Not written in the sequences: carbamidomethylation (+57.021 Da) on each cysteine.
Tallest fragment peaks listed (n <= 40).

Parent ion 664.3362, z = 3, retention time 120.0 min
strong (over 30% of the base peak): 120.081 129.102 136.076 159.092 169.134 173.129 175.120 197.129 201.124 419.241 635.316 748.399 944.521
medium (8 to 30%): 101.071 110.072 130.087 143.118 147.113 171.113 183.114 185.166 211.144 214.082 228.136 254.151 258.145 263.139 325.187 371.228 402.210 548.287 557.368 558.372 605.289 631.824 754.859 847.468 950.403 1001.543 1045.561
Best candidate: GSSLGTEWQTPVISEPFR, probability 90%
Mods: none; Chemical formula: C89H135N23O29; Monoisotopic mass: 1989.9796 Da; Matched intensity: 68%; Cleavages seen: 8 of 17; Source protein: Centrosomal protein of 85 kDa (CEP85, Q6P2H3); Location: 26-43; Neutral mass: 1989.987 Da; Order not shown by the fragments: G1-Q9, P16-F17
Assigned peaks:
- imm(Q), 101.07
- imm(F), 120.08
- internal LG-CO, 143.12
- imm(W), 159.09
- internal PV-CO, 169.13
- internal LG, 171.11
- internal SL-CO, 173.13
- y1, 175.12
- internal SL-H2O, 183.11
- internal PV, 197.13
- internal SL, 201.12
- b3-H2O, 214.08
- internal SLG, 258.15
- y3-NH3, 402.21
- y3, 419.24
- y4, 548.29
- y5, 635.32
- y6, 748.40
- y7, 847.47
- y8, 944.52
- y9, 1045.56

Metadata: Sample source (organism): Homo sapiens. Sample details: material: purified centrosomes; extract: centrosome fraction; method: nanoLC-MS/MS, Q Exactive. Protein digestion was performed with trypsin. Fragmented by HCD.